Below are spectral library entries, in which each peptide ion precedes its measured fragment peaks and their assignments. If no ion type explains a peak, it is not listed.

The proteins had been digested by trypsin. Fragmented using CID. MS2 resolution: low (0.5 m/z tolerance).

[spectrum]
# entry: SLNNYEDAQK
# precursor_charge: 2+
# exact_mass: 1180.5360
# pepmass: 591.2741
#mz | Intensity % | annotation
1035.56 | 10 | b9
982.50 | 31 | y8 13C
981.45 | 100 | y8
964.44 | 25 | y8-NH3
868.44 | 11 | y7 13C
867.47 | 42 | y7
754.40 | 16 | y6 13C
753.41 | 79 | y6
461.33 | 43 | y4
444.34 | 22 | y4-NH3
429.35 | 10 | b4
412.38 | 18 | b4-NH3
346.32 | 21 | y3
315.20 | 10 | b3
201.10 | 11 | b2
173.17 | 11 | a2
Chance of being right: 99%

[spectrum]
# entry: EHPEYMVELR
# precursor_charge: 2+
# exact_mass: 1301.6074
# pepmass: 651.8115
#mz | Intensity % | annotation
1037.58 | 10 | y8 13C
1036.58 | 100 | y8
997.44 | 6 | b8-H2O
868.44 | 4 | b7-H2O
810.46 | 12 | y6
518.52 | 35 | y8++
516.28 | 9 | y4
493.25 | 13 | b4
475.30 | 6 | b4-H2O
470.26 | 9 | y7++
417.37 | 5 | y3
394.25 | 16 | b6++
288.32 | 5 | y2
267.22 | 8 | b2
249.18 | 15 | b2-H2O
Chance of being right: 99%

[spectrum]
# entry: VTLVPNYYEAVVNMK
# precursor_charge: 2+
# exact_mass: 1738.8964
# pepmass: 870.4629
#mz | Intensity % | annotation
1427.76 | 2 | y12 13C
1426.66 | 4 | y12
1328.65 | 39 | y11 13C
1327.64 | 100 | y11
1230.66 | 2 | y10
1116.49 | 3 | y9
954.55 | 2 | y8 13C
953.52 | 8 | y8
790.36 | 3 | y7
714.06 | 9 | y12++
664.46 | 28 | y11++
661.45 | 3 | y6
413.32 | 7 | b4
385.34 | 4 | a4
314.25 | 4 | b3
296.23 | 7 | b3-H2O
Chance of being right: 90%

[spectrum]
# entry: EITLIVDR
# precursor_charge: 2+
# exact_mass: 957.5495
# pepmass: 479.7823
#mz | Intensity % | annotation
717.53 | 4 | y6 13C
716.51 | 29 | y6
669.53 | 3 | b6
651.40 | 15 | b6-H2O
615.46 | 14 | y5
570.39 | 6 | b5
503.34 | 5 | y4 13C
502.35 | 84 | y4
390.32 | 3 | y3 13C
389.33 | 100 | y3
344.33 | 3 | b3
326.28 | 23 | b3-H2O
308.35 | 3 | y5++
290.24 | 18 | y2
243.21 | 4 | b2
215.16 | 9 | a2
175.12 | 4 | y1
Chance of being right: 99%

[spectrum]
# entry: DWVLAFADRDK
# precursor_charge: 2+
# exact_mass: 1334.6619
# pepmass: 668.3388
#mz | Intensity % | annotation
1190.66 | 4 | b10 13C
1189.66 | 8 | b10
1074.62 | 5 | b9
1035.61 | 8 | y9 13C
1034.61 | 18 | y9
936.57 | 31 | y8 13C
935.59 | 77 | y8
917.57 | 6 | y8-H2O
823.45 | 34 | y7 13C
822.48 | 100 | y7
804.50 | 9 | y7-H2O
752.41 | 24 | y6 13C
751.44 | 76 | y6
733.44 | 9 | y6-H2O
732.50 | 7 | b6
586.31 | 14 | y5-H2O or b10-H2O++
585.26 | 13 | b5
533.33 | 13 | y4
517.99 | 29 | y9++
514.21 | 11 | b4
468.46 | 14 | y8++
418.35 | 21 | y3
402.30 | 5 | b3 13C
401.32 | 33 | b3
302.20 | 45 | b2
284.19 | 21 | b2-H2O
274.21 | 17 | a2
Chance of being right: 99%

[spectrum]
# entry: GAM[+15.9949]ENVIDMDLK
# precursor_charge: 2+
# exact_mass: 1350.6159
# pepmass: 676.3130
#mz | Intensity % | annotation
1205.63 | 8 | b11
1092.49 | 7 | b10
1077.62 | 10 | y9 13C
1076.62 | 24 | y9
977.48 | 11 | b9
948.59 | 6 | y8 13C
947.58 | 27 | y8
846.46 | 8 | b8
834.56 | 9 | y7 13C
833.54 | 26 | y7
815.62 | 7 | y7-H2O
735.47 | 19 | y6 13C
734.47 | 100 | y6
731.44 | 22 | b7
601.30 | 19 | b6-NH3
600.32 | 7 | b6-H2O
519.26 | 7 | b5
506.39 | 23 | y4
502.25 | 19 | b5-NH3
375.35 | 15 | y3
260.29 | 12 | y2
Chance of being right: 99%